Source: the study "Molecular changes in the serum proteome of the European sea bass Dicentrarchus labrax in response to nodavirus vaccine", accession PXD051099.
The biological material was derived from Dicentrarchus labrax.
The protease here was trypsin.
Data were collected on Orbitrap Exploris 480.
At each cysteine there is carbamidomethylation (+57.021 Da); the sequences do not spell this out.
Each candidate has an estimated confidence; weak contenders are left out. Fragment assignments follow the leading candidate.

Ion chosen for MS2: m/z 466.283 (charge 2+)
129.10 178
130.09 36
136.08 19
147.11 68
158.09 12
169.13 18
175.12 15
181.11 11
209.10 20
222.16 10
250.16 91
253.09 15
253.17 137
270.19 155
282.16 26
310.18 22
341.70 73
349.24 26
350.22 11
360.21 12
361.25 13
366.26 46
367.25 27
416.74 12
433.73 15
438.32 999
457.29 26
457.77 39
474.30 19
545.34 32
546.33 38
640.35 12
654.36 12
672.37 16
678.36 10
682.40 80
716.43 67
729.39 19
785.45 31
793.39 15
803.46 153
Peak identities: y1-H2O = 129.10 | y1-NH3 = 130.09 | y1 = 147.11 | y3 = 361.25 | parent-NH3²⁺ = 457.77 | y5 = 546.33 | b7-H2O = 654.36 | b7 = 672.37 | y7 = 716.43 | b8 = 785.45 | y8 = 803.46
Proposed peptide: KSGIGQTLK
Certainty: firm
Mods: none | Elemental formula: C40H74N12O13 | Monoisotopic mass: 930.5498 Da | Matched intensity: 25% | Backbone bonds with an ion: 6 of 8 | Precursor neutral mass: 930.551 Da | Residues whose order the peaks leave open: G3-I4, G5-Q6